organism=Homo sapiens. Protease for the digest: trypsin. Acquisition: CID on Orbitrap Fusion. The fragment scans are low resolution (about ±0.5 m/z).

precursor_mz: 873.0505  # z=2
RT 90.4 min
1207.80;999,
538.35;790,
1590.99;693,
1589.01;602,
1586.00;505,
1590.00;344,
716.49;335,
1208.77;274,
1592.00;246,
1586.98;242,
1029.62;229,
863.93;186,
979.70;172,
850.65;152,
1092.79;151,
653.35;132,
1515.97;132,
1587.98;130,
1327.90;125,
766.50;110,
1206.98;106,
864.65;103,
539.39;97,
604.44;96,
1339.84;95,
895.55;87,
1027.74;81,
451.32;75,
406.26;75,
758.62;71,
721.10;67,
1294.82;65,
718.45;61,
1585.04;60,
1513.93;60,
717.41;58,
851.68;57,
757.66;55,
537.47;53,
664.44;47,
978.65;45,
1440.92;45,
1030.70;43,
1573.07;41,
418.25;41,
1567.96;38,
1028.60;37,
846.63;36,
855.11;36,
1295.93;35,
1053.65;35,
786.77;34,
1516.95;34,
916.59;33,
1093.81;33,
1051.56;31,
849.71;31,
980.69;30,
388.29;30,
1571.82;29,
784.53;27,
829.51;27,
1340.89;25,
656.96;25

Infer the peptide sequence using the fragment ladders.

Given a precursor m/z of 873.0505 and a charge of 2+, the neutral mass equals 1744.086 Da.

y-ion series, C-terminus onward, starting at 19.018 (water plus a proton):
y1 451.32: +432.30 = K(+304.21)
y2 538.35: +87.03 = S
y3 653.35: +115.00 = D
y4 766.50: +113.15 = L/I
y5 895.55: +129.05 = E
y6 1327.90: +432.35 = K(+304.21)
From the final y ion to the full peptide (MH+): 417.19 = L/I with the terminal +304.21

b series, N-terminal residue first, counted from a proton (1.007):
b1 418.25: +417.24 = L/I with the terminal +304.21
b2 850.65: +432.40 = K(+304.21)
b3 979.70: +129.05 = E
b4 1092.79: +113.09 = L/I
b5 1207.80: +115.01 = D
b6 1294.82: +87.02 = S
What remains between the final b ion and the whole peptide (MH+, less water)? 432.26 = K(+304.21)

Result: [TMTpro]-LK[TMTpro]EIDSK[TMTpro], 1744.092 Da (calculated). The mass differences alone cannot distinguish L from I.

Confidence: confident
Peak annotations: 418.25 b1, 451.32 y1, 538.35 y2, 539.39 y2 isotope, 604.44 b5 2+, 653.35 y3, 664.44 y6 2+, 766.50 y4, 850.65 b2, 851.68 b2 isotope, 863.93 p-H2O 2+, 895.55 y5, 979.70 b3, 980.69 b3 isotope, 1092.79 b4, 1093.81 b4 isotope, 1207.80 b5, 1208.77 b5 isotope, 1294.82 b6, 1295.93 b6 isotope, 1327.90 y6